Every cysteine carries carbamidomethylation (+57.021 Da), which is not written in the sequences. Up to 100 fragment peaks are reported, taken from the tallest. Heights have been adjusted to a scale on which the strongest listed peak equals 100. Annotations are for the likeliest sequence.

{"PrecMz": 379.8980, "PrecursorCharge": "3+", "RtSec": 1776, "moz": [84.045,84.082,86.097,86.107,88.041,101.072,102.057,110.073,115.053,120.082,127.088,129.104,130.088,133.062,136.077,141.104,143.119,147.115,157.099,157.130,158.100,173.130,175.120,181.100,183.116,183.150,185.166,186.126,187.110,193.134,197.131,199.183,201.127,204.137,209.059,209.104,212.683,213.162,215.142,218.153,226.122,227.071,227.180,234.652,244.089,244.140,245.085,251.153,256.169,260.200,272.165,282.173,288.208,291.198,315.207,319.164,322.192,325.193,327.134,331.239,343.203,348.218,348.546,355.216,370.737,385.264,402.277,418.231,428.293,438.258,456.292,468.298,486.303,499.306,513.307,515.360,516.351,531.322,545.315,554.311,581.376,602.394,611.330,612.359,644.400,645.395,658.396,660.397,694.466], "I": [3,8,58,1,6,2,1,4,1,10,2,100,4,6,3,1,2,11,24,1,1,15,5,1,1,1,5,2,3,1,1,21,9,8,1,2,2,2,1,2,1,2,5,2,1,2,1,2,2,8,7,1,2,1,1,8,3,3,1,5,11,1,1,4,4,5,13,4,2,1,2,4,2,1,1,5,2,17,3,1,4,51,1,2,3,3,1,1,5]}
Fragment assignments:
ion	m/z
y1	147.115
y2	218.153
y3	355.216
y4	468.298
y4^2	234.652
y5	581.376
y5^2	291.198
y6	694.466
b2	244.089
y1-18	129.104
y1-17	130.088
y2-17	201.127
b2-17	227.071
b3-18	327.134
a1	88.041
int(LHA)	322.192
imm. Q-17	84.045
imm. K-17	84.082
imm. L/I	86.097
imm. Q	101.072
imm. H	110.073
Candidates, best first:
* DQTVLILHAK: 90%
PTMs: none
Chemical formula: C51H88N14O15
Calculated mass: 1136.6554 Da
Precursor mass error: +14.8 ppm
Source protein: Recombining binding protein suppressor of hairless (RBPJ, Q06330)
Protein's organism: Homo sapiens
Order not shown by the fragments: D1-Q2, T3-V4

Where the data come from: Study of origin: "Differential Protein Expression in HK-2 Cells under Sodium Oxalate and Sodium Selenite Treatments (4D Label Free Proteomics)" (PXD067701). The specimen is from Homo sapiens. Recorded for this sample: strain: HK-2; material: cells; treatment: sodium oxalate. The protease here was trypsin. Mass spectrometer Q Exactive, fragmentation HCD.